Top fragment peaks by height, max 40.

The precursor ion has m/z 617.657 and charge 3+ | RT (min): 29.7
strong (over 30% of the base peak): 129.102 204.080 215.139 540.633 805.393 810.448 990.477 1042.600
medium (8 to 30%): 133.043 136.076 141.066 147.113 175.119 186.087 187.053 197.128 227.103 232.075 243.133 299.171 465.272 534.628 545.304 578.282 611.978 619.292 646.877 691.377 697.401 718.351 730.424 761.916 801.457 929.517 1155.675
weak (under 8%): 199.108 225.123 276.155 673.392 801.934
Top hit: C[Carbamidomethyl]APETHLIQAGKGEALR
P(correct): 99%
Alternatives: nothing close
Modified residues: carbamidomethylation on C1
Chemical formula: C78H131N25O25S
Theoretical neutral mass: 1849.9469 Da
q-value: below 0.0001
Neutral mass: 1849.949 Da
Order not shown by the fragments: C1-A2, G11-K12, G13-L16
Labelled peaks: 133.043 a1, 175.119 y1, 199.108 PE-CO internal, 204.080 a2, 227.103 PE internal, 232.075 b2, 540.633 y15+++, 545.304 y5, 611.978 prec-NH3+++, 646.877 y12++, 691.377 PETHLI internal, 697.401 y13++, 730.424 y7, 761.916 y14++, 801.457 y8, 801.934 y15-NH3++, 810.448 y15++, 929.517 y9, 1042.600 y10, 1155.675 y11

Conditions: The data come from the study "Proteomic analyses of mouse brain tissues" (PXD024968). Source species: Mus musculus. Protease used: trypsin. Acquisition details: instrument Q Exactive HF, fragmentation HCD.